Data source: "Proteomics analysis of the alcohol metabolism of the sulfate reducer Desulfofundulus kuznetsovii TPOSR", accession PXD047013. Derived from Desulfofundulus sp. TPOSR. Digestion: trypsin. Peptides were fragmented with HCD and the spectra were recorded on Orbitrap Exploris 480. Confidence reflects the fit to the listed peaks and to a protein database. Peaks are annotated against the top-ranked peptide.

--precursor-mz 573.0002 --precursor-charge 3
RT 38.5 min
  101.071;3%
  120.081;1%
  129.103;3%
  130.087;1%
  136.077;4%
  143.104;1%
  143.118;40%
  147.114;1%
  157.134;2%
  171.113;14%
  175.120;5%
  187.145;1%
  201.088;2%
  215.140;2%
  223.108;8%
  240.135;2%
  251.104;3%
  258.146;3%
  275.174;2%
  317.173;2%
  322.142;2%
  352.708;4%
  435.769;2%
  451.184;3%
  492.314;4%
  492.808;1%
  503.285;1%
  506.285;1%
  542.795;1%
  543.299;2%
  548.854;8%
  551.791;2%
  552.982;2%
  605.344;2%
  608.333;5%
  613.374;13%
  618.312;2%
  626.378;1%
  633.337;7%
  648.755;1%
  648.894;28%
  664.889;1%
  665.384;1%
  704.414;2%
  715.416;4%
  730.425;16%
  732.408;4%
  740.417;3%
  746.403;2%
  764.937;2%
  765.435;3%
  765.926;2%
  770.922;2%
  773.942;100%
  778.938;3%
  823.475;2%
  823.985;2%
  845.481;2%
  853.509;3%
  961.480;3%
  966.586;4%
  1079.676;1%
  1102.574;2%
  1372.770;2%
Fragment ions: y1 +R (175.12) | y7++ (435.77) | y8++ +L (492.31) | y9++ +I (548.85) | y10++ +E (613.37) | y11++ +A (648.89) | y12++ +Y (730.43) | y13++ +S (773.94) | y14++ +V (823.48) | b2 +AV (171.11) | b3 +S (258.15) | y5-NH3 (626.38) | y6-NH3 (740.42) | y7-NH3 (853.51) | y8-NH3 (966.59) | y9-NH3 (1079.68) | y13-H2O++ (764.94) | y13-NH3++ (765.44) | b3-H2O (240.14) | a2 (143.12) | internal AE (201.09) | internal SY-CO (223.11) | internal SY (251.10) | internal SYA (322.14) | internal SYAE (451.18) | imm(Q) (101.07) | imm(Y) (136.08)
Candidates, best first:
1. AVSYAEILLNQAIRR	0.99
Formula: C76H129N23O22
Theoretical neutral mass: 1715.9683 Da
Precursor mass error: +6.1 ppm
Explained intensity: 77%
Cleavages seen: 9 of 14
From protein: CO-methylating acetyl-CoA synthase (SAMN02745219_00980, A0A1M6DN89)
Specificity: one end was not made by the enzyme